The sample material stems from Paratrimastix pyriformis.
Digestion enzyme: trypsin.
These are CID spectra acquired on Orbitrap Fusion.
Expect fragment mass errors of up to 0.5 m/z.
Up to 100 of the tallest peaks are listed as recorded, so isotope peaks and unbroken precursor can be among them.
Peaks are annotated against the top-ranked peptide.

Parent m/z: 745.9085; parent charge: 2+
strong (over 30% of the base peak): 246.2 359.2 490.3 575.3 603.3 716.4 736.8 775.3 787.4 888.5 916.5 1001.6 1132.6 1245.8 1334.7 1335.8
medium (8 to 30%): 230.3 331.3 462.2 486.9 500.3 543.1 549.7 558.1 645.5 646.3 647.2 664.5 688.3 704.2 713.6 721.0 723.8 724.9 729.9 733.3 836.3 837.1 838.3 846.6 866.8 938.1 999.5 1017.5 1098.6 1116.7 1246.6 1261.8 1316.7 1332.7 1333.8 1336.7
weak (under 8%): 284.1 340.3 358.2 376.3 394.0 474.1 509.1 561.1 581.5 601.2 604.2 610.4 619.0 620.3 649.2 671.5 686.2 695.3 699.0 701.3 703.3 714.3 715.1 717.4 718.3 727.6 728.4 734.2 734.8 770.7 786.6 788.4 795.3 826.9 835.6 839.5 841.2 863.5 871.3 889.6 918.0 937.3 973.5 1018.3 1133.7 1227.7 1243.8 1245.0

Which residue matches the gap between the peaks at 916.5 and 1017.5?
Gap of 101.0 observed, consistent with residue mass 101.0 for threonine (T).

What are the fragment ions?
246.2 = y2 +AR, 575.3 = y5 +TVE, 704.2 = y6 +E, 775.3 = y7 +A, 888.5 = y8 +I, 1001.6 = y9 +I, 1132.6 = y10 +M, 359.2 = b1 +[TMT6plex]-E, 490.3 = b2 +M, 603.3 = b3 +I, 716.4 = b4 +I, 787.4 = b5 +A, 916.5 = b6 +E, 1017.5 = b7 +T, 1116.7 = b8 +V, 1245.8 = b9 +E, 1316.7 = b10 +A, 358.2 = y3-NH3, 686.2 = y6-H2O, 999.5 = b7-H2O, 1098.6 = b8-H2O, 1227.7 = b9-H2O, 331.3 = a1, 462.2 = a2, 736.8 = parent-H2O++, 604.2 = b3 13C, 717.4 = b4 13C, 788.4 = b5 13C, 889.6 = y8 13C, 1018.3 = b7 13C, 1133.7 = y10 13C, 1246.6 = b9 13C

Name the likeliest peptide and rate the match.
[TMT6plex]-EMIIAETVEAR (confidence 0.99)